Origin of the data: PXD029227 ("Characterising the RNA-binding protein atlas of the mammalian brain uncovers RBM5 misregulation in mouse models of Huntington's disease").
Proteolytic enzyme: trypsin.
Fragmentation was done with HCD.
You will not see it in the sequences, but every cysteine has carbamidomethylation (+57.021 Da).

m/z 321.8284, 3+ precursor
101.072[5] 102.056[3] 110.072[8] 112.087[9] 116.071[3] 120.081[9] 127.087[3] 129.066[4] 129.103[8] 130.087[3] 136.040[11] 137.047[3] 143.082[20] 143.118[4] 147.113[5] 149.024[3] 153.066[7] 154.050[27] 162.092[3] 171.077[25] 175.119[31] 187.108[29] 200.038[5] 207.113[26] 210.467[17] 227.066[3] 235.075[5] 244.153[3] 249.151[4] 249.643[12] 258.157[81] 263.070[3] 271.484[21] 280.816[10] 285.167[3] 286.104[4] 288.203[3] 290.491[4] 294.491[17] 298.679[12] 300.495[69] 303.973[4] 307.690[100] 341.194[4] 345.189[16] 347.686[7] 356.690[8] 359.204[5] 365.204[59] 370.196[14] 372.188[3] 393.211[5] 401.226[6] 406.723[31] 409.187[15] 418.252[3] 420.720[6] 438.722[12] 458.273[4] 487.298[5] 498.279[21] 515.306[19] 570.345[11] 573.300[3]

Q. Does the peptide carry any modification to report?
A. Yes. Reportable: oxidation on M2.

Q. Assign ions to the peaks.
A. 112.087 (imm. R-NH3), 171.077 (b2-CH4SO), 175.119 (y1), 235.075 (b2), 249.151 (y4-H2O^2), 249.643 (y4-NH3^2), 258.157 (y4^2), 263.070 (internal M(+15.99)D), 286.104 (b3-CH4SO), 300.495 (prec-CH4SO^3), 307.690 (y5^2), 341.194 (internal PSR), 356.690 (y6-NH3^2), 365.204 (y6^2), 401.226 (y3-NH3), 406.723 (y7-CH4SO^2), 418.252 (y3), 438.722 (y7^2), 498.279 (y4-NH3), 515.306 (y4)

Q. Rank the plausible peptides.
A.
1) SM(+15.99)DVPSRR (prob. 99%)